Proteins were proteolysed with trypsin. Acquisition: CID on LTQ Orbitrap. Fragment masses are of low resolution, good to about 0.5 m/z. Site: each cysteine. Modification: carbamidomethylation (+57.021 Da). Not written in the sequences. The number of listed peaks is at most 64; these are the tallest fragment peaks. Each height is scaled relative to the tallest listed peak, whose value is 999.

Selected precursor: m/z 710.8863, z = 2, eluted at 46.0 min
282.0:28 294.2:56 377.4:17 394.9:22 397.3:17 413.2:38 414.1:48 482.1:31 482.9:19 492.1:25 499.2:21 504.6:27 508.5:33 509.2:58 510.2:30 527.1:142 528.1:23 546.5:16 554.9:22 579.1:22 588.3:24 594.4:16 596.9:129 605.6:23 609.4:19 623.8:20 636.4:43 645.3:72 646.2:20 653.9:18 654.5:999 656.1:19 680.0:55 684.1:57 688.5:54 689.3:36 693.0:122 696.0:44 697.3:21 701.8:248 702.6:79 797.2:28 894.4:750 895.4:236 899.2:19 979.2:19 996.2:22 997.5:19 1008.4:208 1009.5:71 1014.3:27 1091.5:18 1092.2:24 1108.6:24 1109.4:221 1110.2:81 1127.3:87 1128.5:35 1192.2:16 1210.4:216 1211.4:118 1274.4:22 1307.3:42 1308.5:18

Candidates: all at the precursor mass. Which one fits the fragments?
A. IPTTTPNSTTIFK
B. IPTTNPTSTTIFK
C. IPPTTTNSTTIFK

B = IPTTNPTSTTIFK. Per candidate, the matched b and y ions number 16 for A, 19 for B and 12 for C.

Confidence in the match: very high
Explained peaks: 654.5: y12 2+, 894.4: y8, 701.8: precursor-H2O 2+, 895.4: y8 M+1, 1109.4: y10, 1210.4: y11, 1008.4: y9, 527.1: b5, 596.9: y11-H2O 2+, 1211.4: y11 M+1, 1127.3: b11, 1110.2: y10 M+1, 1009.5: y9 M+1, 509.2: b5-H2O, 413.2: b4, 1128.5: b11 M+1, 797.2: y7, 1014.3: b10, 504.6: y9 2+, 528.1: b5 M+1, 605.6: y11 2+, 1274.4: b12, 996.2: b10-H2O, 394.9: b4-H2O, 499.2: a5